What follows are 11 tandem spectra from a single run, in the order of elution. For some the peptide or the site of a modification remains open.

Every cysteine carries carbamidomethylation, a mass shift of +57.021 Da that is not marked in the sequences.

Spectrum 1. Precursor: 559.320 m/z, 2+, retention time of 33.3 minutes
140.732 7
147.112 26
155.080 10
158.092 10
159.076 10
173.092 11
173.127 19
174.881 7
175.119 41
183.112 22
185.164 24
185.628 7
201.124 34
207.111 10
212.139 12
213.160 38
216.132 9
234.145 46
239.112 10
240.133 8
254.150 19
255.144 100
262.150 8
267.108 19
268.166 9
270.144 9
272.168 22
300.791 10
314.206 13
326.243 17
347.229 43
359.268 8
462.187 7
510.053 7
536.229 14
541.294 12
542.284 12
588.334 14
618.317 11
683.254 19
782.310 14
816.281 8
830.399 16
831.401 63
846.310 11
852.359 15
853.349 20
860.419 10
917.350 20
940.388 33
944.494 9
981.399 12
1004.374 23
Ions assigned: -
ID: unassigned
Precursor neutral mass: 1116.625 Da

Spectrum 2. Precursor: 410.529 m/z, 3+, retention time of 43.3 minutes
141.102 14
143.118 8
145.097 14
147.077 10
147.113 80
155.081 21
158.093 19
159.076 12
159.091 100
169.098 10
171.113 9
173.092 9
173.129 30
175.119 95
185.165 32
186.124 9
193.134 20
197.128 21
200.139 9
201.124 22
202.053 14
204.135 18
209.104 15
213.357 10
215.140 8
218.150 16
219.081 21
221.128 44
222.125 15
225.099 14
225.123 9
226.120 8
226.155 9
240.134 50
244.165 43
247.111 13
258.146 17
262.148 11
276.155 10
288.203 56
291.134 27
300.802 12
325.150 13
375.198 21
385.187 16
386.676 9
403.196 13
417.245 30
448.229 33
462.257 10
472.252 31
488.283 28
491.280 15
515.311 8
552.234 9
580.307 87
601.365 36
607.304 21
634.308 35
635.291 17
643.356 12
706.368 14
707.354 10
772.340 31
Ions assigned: y1 +K at 147.113, y2 +E at 276.155, y5 +NNM at 635.291, y6 +H at 772.340, y6++ at 386.676, b2 +IS at 201.124, y2-H2O at 258.146, b7-H2O++ at 403.196, a2 at 173.129, a3 at 244.165, WHNN internal at 552.234, W immonium at 159.091
ID: ISAWHNNMEK [65%]
Precursor neutral mass: 1228.565 Da

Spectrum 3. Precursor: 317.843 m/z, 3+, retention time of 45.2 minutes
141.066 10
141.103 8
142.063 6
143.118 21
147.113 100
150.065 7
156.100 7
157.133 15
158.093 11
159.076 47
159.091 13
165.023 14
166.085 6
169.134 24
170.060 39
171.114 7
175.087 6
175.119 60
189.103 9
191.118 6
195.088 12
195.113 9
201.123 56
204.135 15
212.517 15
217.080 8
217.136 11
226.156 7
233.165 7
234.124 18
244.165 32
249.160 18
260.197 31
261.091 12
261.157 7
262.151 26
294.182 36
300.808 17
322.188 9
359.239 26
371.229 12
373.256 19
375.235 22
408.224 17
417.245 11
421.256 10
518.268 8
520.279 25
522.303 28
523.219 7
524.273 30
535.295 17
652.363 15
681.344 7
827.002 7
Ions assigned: -
ID: unassigned
Precursor neutral mass: 950.507 Da

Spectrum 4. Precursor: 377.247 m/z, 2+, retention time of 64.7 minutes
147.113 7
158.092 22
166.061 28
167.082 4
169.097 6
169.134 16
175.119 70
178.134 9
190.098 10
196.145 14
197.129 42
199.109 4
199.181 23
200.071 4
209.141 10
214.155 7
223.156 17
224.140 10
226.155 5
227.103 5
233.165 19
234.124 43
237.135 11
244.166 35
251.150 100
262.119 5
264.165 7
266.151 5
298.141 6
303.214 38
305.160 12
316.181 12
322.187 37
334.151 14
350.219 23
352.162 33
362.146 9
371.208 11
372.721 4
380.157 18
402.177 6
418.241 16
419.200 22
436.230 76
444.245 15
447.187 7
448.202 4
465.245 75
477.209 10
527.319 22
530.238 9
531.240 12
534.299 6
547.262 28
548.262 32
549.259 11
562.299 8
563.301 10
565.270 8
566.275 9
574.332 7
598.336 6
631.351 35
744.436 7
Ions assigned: -
ID: no confident match
Precursor neutral mass: 752.479 Da
Some peaks fit a peptide that may have been co-isolated: LHVDPENFR [z=3] - y1 at 175.119, b2 at 251.150, y2 at 322.187, b3 at 350.219, y3 at 436.230, b4 at 465.245, b5 at 562.299, y4 at 565.270

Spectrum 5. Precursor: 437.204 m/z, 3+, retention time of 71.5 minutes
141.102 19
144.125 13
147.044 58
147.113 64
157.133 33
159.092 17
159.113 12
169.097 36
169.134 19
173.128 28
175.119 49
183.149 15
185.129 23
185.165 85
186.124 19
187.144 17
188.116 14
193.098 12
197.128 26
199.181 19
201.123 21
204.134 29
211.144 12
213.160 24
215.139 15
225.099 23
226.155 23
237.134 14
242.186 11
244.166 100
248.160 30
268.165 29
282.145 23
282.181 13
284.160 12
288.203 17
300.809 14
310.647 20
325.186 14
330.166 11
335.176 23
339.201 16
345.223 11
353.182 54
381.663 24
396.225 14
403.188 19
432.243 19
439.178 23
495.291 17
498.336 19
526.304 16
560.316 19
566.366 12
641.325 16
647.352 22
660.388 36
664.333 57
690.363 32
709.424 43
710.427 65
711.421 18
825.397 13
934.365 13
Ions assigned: -
ID: no peptide assigned
Precursor neutral mass: 1308.590 Da

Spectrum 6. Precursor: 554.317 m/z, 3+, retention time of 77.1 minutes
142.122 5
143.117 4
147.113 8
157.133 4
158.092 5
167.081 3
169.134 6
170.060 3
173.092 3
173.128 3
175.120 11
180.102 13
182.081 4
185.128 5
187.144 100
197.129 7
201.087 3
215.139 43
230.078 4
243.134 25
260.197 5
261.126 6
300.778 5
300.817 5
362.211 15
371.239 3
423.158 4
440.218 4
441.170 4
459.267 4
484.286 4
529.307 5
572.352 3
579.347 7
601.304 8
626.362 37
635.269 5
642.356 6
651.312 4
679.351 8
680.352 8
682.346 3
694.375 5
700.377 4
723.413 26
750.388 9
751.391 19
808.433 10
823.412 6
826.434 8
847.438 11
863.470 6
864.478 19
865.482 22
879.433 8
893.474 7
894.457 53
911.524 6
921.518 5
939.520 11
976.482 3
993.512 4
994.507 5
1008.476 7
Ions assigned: -
ID: no reliable match
Precursor neutral mass: 1659.929 Da

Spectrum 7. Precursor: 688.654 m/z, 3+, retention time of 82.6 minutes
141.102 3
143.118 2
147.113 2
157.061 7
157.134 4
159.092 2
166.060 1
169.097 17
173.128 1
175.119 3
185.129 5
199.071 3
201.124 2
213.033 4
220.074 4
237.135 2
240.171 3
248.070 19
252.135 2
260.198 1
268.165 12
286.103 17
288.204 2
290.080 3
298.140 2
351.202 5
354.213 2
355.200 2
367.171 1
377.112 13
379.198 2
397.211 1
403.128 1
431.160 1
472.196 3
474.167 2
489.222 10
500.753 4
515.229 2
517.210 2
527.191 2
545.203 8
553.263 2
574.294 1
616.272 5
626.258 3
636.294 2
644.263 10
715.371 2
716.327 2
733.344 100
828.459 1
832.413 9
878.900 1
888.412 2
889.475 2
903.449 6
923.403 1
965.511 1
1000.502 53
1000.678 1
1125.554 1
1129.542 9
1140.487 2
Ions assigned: -
ID: no confident match
Precursor neutral mass: 2062.940 Da

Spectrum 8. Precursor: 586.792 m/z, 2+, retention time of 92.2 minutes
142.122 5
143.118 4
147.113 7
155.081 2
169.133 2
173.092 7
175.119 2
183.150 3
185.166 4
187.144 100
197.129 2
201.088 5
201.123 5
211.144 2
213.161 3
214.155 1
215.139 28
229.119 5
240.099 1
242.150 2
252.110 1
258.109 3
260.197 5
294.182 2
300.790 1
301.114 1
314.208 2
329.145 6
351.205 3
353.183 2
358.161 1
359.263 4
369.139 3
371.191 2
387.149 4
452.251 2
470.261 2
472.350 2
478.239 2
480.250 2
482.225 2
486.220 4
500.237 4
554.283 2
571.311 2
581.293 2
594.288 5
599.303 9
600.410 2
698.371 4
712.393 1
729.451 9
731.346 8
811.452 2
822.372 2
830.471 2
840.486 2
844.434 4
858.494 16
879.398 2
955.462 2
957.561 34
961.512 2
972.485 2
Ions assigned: -
ID: no reliable match
Precursor neutral mass: 1171.569 Da
Some peaks fit a peptide that may have been co-isolated: TIVEEQLVLK [z=2] - y1 at 147.113, b2 at 215.139, y2 at 260.197, b3 at 314.208, y3 at 359.263, y4 at 472.350, y5 at 600.410, y6 at 729.451, y7 at 858.494, y8 at 957.561

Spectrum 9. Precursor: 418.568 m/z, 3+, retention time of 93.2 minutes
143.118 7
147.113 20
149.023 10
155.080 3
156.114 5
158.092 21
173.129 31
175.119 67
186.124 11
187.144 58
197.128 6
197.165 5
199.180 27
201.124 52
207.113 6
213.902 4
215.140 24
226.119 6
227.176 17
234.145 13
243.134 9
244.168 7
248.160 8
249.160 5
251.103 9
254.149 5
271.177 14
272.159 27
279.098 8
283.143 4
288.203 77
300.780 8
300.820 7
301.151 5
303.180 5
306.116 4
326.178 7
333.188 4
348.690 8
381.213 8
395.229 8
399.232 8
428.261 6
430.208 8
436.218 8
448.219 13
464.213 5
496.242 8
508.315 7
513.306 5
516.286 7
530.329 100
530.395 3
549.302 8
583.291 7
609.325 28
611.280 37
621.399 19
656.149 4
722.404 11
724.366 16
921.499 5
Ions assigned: y1 +R at 175.119, y2 +L at 288.203, y4 +LE at 530.329, y7 +DYI at 921.499, b3 +FGK at 333.188, b4 +D at 448.219, b5 +Y at 611.280, b6 +I at 724.366, y1-NH3 at 158.092, y2-NH3 at 271.177, y3-H2O at 399.232, y4-NH3 at 513.306, y6-NH3++ at 395.229, b4-H2O at 430.208, a5 at 583.291, GK internal at 186.124, IL-CO internal at 199.180, LE-CO internal at 215.140, IL internal at 227.176, LE internal at 243.134, DY-CO internal at 251.103, DY internal at 279.098, GKD internal at 301.151, GKDY internal at 464.213
ID: FGKDYILELR [95%]
Share of listed intensity explained: 54% | Bond coverage: 6 of 9 | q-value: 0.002 | Precursor neutral mass: 1252.682 Da | Residues the ladder does not order: F1-K3, L7-E8

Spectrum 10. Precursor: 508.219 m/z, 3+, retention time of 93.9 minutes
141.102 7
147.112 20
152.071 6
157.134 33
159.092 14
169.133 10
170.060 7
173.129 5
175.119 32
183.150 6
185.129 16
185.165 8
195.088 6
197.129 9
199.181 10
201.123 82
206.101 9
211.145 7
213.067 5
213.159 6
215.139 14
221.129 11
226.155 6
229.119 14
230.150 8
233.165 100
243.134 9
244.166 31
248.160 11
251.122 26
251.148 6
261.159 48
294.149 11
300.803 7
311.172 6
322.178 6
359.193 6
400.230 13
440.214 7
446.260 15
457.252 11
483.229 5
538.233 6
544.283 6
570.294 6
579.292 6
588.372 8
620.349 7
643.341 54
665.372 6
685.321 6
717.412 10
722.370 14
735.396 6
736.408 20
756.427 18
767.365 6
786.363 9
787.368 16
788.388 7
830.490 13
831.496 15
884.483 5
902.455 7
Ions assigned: -
ID: unknown
Precursor neutral mass: 1521.635 Da

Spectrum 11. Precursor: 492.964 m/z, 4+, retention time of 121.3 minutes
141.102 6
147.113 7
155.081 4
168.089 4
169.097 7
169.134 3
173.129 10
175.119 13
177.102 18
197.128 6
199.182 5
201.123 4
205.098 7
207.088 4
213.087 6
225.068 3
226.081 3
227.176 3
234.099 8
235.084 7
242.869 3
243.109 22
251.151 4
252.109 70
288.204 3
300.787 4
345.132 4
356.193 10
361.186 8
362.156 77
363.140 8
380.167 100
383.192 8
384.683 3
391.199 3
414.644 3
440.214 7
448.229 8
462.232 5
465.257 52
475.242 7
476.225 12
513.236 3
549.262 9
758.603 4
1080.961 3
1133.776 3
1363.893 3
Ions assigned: -
ID: unknown
Precursor neutral mass: 1967.827 Da

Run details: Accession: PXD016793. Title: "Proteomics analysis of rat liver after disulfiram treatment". Source organism: Rattus norvegicus. Sample details: strain: Sprague-Dawley; material: liver; treatment: disulfiram; dose: 100 mg/kg body weight; medium: standard diet; time: 12 weeks. The digest was prepared with trypsin. Fragment spectra were generated by HCD and measured on Q Exactive.